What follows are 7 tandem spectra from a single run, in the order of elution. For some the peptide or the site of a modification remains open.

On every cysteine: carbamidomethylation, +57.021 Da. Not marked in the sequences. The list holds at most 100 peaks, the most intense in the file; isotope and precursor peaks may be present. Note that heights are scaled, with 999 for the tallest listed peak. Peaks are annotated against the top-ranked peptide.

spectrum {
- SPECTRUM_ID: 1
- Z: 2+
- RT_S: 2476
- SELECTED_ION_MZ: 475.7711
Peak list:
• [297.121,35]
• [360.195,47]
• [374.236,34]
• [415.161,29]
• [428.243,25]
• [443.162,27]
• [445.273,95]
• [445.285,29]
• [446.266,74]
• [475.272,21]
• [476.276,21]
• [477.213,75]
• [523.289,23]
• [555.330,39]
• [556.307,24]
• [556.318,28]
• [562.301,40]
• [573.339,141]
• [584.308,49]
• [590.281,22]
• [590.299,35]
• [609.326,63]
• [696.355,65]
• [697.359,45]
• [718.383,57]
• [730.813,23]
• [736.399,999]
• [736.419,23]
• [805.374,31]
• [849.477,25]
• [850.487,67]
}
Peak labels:
- 374.236: y(3)
- 445.273: y(4)
- 573.339: y(5)
- 736.399: y(6)
- 849.477: y(7)
- 428.243: y(4)-NH3
- 556.307: y(5)-NH3
- 360.195: b(3)-H2O
Matches:
  TLYQANLK: very high, 99%
Elemental formula: C43H71N11O13 | Precursor mass error: +4.6 ppm

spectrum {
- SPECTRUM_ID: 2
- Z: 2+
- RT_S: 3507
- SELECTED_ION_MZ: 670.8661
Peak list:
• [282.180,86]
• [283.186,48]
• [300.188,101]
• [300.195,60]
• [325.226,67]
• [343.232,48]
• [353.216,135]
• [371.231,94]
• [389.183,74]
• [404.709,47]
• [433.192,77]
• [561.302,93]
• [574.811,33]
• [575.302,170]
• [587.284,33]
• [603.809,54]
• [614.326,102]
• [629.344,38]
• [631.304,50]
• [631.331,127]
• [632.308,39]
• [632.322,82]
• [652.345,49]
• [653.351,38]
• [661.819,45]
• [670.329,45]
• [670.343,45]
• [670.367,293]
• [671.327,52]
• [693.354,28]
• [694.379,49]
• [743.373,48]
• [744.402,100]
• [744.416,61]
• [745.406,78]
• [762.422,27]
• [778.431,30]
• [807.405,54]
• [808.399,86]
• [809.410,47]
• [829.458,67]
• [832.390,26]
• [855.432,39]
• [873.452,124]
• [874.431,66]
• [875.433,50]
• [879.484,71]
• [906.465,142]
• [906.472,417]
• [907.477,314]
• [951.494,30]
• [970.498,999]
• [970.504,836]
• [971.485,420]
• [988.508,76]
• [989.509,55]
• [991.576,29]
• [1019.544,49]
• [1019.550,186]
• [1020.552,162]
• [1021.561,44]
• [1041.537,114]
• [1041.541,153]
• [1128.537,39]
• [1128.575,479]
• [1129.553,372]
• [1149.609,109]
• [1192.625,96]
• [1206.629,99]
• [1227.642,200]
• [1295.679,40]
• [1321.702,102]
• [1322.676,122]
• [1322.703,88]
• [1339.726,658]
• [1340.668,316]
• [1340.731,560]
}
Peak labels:
- 631.331: y(6)
- 744.402: y(7)
- 873.452: y(8)
- 970.504: y(9)
- 1041.541: y(10)
- 1128.575: y(11)
- 1227.642: y(12)
- 614.326: y(12)++
- 300.195: b(3)
- 371.231: b(4)
- 389.183: y(3)-NH3
- 282.180: b(3)-H2O
- 353.216: b(4)-H2O
- 343.232: a(4)
- 1340.731: precursor
- 745.406: y(7) 13C
Matches:
  IVSAPELS(-18.01)GVQMK: moderate, 65%
  IVSAPE(-18.01)LSGVQMK: very low, 25%
The site of the modification is ambiguous.

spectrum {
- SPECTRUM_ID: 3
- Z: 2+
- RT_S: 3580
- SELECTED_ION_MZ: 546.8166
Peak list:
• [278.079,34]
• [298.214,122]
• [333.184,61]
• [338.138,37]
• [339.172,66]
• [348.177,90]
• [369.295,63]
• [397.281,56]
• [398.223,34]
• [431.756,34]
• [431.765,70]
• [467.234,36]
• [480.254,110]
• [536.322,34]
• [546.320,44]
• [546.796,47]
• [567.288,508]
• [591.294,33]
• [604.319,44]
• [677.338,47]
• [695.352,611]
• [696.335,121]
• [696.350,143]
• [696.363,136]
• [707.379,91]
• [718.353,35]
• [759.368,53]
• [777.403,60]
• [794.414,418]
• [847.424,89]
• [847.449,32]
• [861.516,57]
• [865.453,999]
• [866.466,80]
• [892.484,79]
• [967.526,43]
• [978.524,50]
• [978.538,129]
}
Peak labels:
- 333.184: y(3)
- 480.254: y(4)
- 567.288: y(5)
- 695.352: y(6)
- 348.177: y(6)++
- 794.414: y(7)
- 865.453: y(8)
- 978.538: y(9)
- 298.214: b(3)
- 397.281: b(4)
- 677.338: y(6)-H2O
- 339.172: y(6)-H2O++
- 847.449: y(8)-H2O
- 696.350: y(6) 13C
Matches:
  LLAVQSFTGR at M+1: very high, 99%
Elemental formula: C49H82N14O14

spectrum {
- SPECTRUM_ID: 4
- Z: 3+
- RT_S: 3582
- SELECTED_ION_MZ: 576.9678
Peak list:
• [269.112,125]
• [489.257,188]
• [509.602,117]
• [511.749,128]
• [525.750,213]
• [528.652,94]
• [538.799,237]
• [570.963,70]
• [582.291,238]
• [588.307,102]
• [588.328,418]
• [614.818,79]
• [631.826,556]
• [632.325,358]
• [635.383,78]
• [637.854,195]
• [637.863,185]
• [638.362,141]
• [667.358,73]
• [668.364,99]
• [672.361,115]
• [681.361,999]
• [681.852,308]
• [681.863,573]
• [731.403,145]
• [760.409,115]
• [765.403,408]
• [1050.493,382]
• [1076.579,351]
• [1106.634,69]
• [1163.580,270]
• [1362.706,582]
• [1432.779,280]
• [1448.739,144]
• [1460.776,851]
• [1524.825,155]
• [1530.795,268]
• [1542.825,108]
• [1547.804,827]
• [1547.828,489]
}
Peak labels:
- 269.112: y(2)
- 1542.825: y(14)
- 1050.493: b(10)
- 525.750: b(10)++
- 1163.580: b(11)
- 582.291: b(11)++
- 631.826: b(12)++
- 681.361: b(13)++
- 1460.776: b(14)
- 1547.804: b(15)
- 1524.825: y(14)-H2O
- 672.361: b(13)-H2O++
- 1530.795: b(15)-NH3
- 765.403: b(15)-H2O++
- 1432.779: a(14)
- 570.963: precursor-H2O+++
- 632.325: b(12)++ 13C
- 681.863: b(13)++ 13C
Matches:
  ADPALDKDSHIVVVSY: high, 90%
Elemental formula: C77H121N19O26 | Precursor mass error: +4.9 ppm

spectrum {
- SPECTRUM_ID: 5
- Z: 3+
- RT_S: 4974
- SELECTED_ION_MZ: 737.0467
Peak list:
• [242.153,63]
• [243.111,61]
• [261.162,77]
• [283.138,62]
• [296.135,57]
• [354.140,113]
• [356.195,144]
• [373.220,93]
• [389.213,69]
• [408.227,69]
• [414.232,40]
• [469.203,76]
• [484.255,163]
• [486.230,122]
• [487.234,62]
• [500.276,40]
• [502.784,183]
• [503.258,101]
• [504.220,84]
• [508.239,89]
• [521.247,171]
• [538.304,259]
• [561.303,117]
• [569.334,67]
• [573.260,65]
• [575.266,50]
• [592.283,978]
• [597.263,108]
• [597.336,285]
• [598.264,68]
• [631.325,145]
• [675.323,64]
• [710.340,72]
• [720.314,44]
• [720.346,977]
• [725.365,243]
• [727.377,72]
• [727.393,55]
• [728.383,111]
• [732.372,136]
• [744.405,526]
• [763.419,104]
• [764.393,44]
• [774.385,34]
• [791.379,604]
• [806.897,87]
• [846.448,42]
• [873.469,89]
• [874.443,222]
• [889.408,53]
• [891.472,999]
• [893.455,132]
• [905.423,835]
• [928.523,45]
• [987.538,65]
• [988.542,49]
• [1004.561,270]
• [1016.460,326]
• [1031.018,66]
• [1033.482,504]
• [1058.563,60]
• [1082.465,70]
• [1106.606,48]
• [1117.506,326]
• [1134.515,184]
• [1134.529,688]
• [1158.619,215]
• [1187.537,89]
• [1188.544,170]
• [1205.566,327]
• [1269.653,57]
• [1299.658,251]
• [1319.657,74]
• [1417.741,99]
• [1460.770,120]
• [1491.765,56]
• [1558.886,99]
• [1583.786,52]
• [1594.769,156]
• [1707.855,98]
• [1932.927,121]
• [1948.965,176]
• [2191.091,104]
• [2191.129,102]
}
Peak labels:
- 521.247: y(3)
- 592.283: y(4)
- 720.346: y(5)
- 791.379: y(6)
- 905.423: y(7)
- 1033.482: y(8)
- 1134.529: y(9)
- 1205.566: y(10)
- 806.897: y(13)++
- 242.153: b(2)
- 356.195: b(3)
- 484.255: b(4)
- 597.336: b(5)
- 744.405: b(6)
- 891.472: b(7)
- 1004.561: b(8)
- 504.220: y(3)-NH3
- 1016.460: y(8)-NH3
- 1117.506: y(9)-NH3
- 1188.544: y(10)-NH3
- 1594.769: y(13)-H2O
- 1707.855: y(14)-H2O
- 727.377: b(6)-NH3
- 873.469: b(7)-H2O
- 874.443: b(7)-NH3
- 987.538: b(8)-NH3
- 1058.563: b(9)-NH3
- 243.111: internal QN
- 261.162: internal LF
- 408.227: internal LFF
- 414.232: internal IATQ
- 503.258: internal NQLF
- 988.542: b(8)-NH3 13C
Matches:
  IQNQLFFIATQNAQAW(+31.99)QR: high, 85%
Elemental formula: C99H149N29O29 | Precursor mass error: +4.8 ppm

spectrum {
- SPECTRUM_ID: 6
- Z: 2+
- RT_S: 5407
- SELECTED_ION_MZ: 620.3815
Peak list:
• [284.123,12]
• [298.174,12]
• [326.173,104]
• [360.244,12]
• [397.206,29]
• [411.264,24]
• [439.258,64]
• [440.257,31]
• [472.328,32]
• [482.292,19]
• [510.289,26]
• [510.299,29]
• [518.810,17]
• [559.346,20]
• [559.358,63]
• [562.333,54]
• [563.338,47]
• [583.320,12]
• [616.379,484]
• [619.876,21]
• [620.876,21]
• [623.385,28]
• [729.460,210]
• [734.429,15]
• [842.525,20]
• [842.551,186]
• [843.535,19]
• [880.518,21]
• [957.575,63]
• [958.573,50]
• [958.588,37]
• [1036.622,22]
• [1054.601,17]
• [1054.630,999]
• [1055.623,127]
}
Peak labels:
- 472.328: y(4)
- 559.358: y(5)
- 616.379: y(6)
- 729.460: y(7)
- 842.551: y(8)
- 957.575: y(9)
- 1054.630: y(10)
- 397.206: b(4)
- 510.289: b(5)
- 623.385: b(6)
- 880.518: b(9)
- 1036.622: y(10)-H2O
- 518.810: y(10)-H2O++
- 619.876: precursor++
- 284.123: internal APD
- 326.173: internal PDL
- 439.258: internal PDLL
- 440.257: internal PDLL 13C
- 958.573: y(9) 13C
Matches:
  LAPDLLGSLLAR at M+1: very high, 99%
Elemental formula: C56H99N15O16

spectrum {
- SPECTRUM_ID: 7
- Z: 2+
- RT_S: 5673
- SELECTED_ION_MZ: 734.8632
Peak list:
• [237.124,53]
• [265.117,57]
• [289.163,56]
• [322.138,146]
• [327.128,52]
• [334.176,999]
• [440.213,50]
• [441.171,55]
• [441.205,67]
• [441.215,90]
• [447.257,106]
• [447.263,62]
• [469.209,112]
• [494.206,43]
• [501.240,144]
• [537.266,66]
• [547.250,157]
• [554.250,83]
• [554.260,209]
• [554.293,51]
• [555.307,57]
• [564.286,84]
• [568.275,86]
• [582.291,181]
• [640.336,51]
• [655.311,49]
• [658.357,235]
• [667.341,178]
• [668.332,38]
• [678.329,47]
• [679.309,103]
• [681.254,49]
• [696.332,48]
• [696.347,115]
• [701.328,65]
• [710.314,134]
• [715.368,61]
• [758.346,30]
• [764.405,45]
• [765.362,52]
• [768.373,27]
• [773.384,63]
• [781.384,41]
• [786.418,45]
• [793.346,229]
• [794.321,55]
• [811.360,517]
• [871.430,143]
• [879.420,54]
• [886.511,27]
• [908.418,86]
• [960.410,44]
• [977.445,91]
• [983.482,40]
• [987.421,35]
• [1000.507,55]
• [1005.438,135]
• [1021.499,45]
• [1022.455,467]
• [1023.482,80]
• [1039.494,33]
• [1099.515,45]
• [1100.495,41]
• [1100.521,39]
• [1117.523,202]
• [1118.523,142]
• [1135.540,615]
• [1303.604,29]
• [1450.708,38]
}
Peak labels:
- 237.124: y(2)
- 334.176: y(3)
- 447.257: y(4)
- 658.357: y(6)
- 773.384: y(7)
- 1000.507: y(9)
- 265.117: b(2)
- 322.138: b(3)
- 469.209: b(4)
- 582.291: b(5)
- 696.332: b(6)
- 811.360: b(7)
- 908.418: b(8)
- 1022.455: b(9)
- 1135.540: b(10)
- 983.482: y(9)-NH3
- 564.286: b(5)-H2O
- 678.329: b(6)-H2O
- 679.309: b(6)-NH3
- 793.346: b(7)-H2O
- 794.321: b(7)-NH3
- 1005.438: b(9)-NH3
- 1117.523: b(10)-H2O
- 441.215: a(4)
- 554.293: a(5)
- 327.128: internal NDP
- 440.213: internal LNDP
- 441.171: internal NDPN
- 1118.523: b(10)-H2O 13C
Matches:
  TYGFLNDPNLPAF: very high, 99%
Elemental formula: C70H97N15O20 | Precursor mass error: +5.7 ppm

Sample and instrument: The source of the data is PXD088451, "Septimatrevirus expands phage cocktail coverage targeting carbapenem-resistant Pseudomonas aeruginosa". Peptides were produced with trypsin as the protease. Instrument: timsTOF HT.